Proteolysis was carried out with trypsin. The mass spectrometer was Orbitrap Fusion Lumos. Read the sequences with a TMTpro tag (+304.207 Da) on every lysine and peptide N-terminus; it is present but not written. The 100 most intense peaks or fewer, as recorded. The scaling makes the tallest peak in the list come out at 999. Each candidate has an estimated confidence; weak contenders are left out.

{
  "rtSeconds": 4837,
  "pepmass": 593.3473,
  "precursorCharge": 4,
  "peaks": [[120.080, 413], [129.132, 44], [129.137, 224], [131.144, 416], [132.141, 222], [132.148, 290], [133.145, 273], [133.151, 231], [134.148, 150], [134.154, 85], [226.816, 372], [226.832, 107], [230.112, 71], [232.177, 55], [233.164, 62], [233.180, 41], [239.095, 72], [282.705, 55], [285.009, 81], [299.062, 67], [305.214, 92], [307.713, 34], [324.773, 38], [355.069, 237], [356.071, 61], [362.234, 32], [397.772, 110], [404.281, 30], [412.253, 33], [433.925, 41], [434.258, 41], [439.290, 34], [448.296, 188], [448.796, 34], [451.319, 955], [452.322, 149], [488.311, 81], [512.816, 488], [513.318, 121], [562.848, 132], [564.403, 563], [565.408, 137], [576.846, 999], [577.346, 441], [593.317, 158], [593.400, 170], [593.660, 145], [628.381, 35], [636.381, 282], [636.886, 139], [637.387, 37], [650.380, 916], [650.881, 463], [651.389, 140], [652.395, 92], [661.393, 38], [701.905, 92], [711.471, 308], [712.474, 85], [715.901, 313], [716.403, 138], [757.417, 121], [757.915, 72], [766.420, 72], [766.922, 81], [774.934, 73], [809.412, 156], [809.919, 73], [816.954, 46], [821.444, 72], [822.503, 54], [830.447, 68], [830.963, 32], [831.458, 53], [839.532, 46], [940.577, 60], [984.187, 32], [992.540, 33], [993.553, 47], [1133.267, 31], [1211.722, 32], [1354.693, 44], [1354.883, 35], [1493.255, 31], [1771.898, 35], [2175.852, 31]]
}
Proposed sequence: GKTEQFMTQFLK
Chance of being right: 99%
Modified residues: only the fixed ones; Mass error: +0.1 ppm; Matched intensity: 72%; Cleavages seen: 11 of 11; Order taken from the database: none
Annotated peaks:
ion	m/z
immonium F	120.080
reporter	129.132
reporter	129.137
reporter	131.144
reporter	132.141
reporter	132.148
reporter	133.145
reporter	133.151
reporter	134.148
reporter	134.154
int. TQ	230.112
y2++	282.705
whole tag	305.214
b1	362.234
b2++	397.772
b3-H2O++	439.290
b3++	448.296
b3++ M+1	448.796
y1	451.319
y1 M+1	452.322
b4++	512.816
b4++ M+1	513.318
y2	564.403
y2 M+1	565.408
b5++	576.846
b5++ M+1	577.346
b6++	650.380
b6++ M+1	650.881
y3	711.471
y3 M+1	712.474
b7++	715.901
b7++ M+1	716.403
b8-H2O++	757.417
b8-H2O++ M+1	757.915
b8++	766.420
b8++ M+1	766.922
b9-H2O++	821.444
y4-NH3	822.503
b9++	830.447
y4	839.532
y5	940.577